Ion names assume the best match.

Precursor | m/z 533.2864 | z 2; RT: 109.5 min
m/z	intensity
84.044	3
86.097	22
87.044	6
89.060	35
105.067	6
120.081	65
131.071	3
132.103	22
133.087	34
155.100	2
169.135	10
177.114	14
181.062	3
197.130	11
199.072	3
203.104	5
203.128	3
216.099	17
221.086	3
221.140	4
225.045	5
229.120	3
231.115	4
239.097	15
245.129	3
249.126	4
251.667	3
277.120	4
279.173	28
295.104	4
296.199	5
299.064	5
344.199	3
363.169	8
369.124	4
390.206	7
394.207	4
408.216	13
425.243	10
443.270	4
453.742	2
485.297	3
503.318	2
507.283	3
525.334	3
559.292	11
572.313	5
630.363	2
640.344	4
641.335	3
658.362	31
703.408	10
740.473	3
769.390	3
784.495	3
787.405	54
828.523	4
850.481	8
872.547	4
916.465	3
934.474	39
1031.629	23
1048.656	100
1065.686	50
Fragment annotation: y1 +L (132.103), y2 +F (279.173), y3 +E (408.216), y4 +V (507.283), y6 +PV (703.408), y7 +F (850.481), b2 +SQ (216.099), b3 +F (363.169), b5 +PV (559.292), b6 +V (658.362), b7 +E (787.405), b8 +F (934.474), y3-H2O (390.206), b2-NH3 (199.072), b6-H2O (640.344), b6-NH3 (641.335), b7-H2O (769.390), b8-H2O (916.465), a6 (630.363), int(PV-CO) (169.135), int(PV) (197.130), int(VE) (229.120), int(FP) (245.129), int(EF-CO) (249.126), int(EF) (277.120), int(PVV) (296.199), int(FPV) (344.199), int(PVVE) (425.243), int(FPVV) (443.270), int(PVVEF) (572.313), E-H2O immonium (84.044), L/I immonium (86.097), F immonium (120.081)
Proposed peptide: SQFPVVEFL - 0.99
Modified residues: none
Mass error: +3.8 ppm
Backbone bonds with an ion: 6 of 8
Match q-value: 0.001
Order not shown by the fragments: S1-Q2, P4-V5

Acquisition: Organism: Homo sapiens. The sample: run type: fraction series; strain: SK-N-MC expressing HLA-A*02:01; material: cells; health: Ewing sarcoma; treatment: untreated; extract: HLA class I peptides (bb7.2 immunoprecipitation); fraction: 3. Protease treatment was omitted before the peptides were measured. Acquired on Orbitrap Fusion.